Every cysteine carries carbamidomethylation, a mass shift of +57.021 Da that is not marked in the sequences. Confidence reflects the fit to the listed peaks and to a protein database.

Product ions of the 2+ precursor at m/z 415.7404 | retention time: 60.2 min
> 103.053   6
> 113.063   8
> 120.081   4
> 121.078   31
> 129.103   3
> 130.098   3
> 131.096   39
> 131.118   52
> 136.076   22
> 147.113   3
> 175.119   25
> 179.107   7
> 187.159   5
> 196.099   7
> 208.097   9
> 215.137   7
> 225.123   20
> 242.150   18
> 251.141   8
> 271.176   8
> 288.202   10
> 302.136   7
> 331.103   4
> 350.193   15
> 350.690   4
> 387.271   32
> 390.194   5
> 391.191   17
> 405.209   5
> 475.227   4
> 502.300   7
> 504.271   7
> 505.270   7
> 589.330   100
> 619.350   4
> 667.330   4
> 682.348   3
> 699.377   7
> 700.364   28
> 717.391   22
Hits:
1. LQSDVLR (confidence 99%)
Mods: none
Chemical formula: C35H63N11O12
Mass error: +0.6 ppm
Bond coverage: 6 of 6
Order not fixed by the main ion series: none
Annotation:
| m/z | ion |
|---|---|
| 589.330 | y5 |
| 387.271 | y3 |
| 700.364 | y6-NH3 |
| 175.119 | y1 |
| 717.391 | y6 |
| 225.123 | b2-NH3 |
| 242.150 | b2 |
| 350.193 | y6-H2O 2+ |
| 288.202 | y2 |
| 271.176 | y2-NH3 |
| 302.136 | int(SDV) |
| 502.300 | y4 |
| 699.377 | y6-H2O |

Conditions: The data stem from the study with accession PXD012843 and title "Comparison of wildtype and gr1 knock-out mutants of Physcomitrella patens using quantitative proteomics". In terms of species, the sample is from Physcomitrium patens. Experimental condition: material: protonema; treatment: low light; mixed genotypes: wild type background (plastid roGFP2 sensor line) and gr1 knockout. Protein digestion was performed with trypsin. Instrument: Q Exactive; fragmentation: HCD.